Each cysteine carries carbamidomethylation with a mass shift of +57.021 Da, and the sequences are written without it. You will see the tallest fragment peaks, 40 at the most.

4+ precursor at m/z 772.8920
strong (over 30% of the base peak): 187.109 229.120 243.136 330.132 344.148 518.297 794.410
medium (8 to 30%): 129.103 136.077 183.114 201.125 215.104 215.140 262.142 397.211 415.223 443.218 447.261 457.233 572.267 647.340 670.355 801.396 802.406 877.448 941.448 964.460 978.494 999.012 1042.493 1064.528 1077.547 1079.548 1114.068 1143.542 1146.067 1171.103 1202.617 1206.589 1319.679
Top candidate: IDDVLELYMGIRDIDLATTM(ox)FEAGKDK (99%)
Monoisotopic mass: 3087.5144 Da
Intensity explained: 80%
Cleavages seen: 15 of 26
Source protein: PDZ domain-containing protein GIPC2 (GIPC2, Q8TF65)
Location: 250-276
Taxon: Homo sapiens
Order not fixed by the main ion series: I1-D2, L5-E6, G10-A17, G24-K25, D26-K27
Peak labels: y1-H2O at 129.10, Imm-Y at 136.08, y3-NH3^2+ at 187.11, a2 at 201.13, int(DV) at 215.10, int(LE-CO) at 215.14, b2 at 229.12, int(LE) at 243.14, y2 at 262.14, int(DDV) at 330.13, b3 at 344.15, a4 at 415.22, b4 at 443.22, y4 at 447.26, int(DVLE) at 457.23, y5 at 518.30, y6 at 647.34, y7 at 794.41, y8-CH4SO at 877.45, y8 at 941.45, y9-CH4SO at 978.49, y18^2+ at 999.01, y9 at 1042.49, y19^2+ at 1064.53, y10-CH4SO at 1079.55, y20-CH4SO^2+ at 1114.07, y10 at 1143.54, y20^2+ at 1146.07, y21^2+ at 1202.62

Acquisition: The sample was prepared from Homo sapiens. The protease here was trypsin. Fragmented by HCD.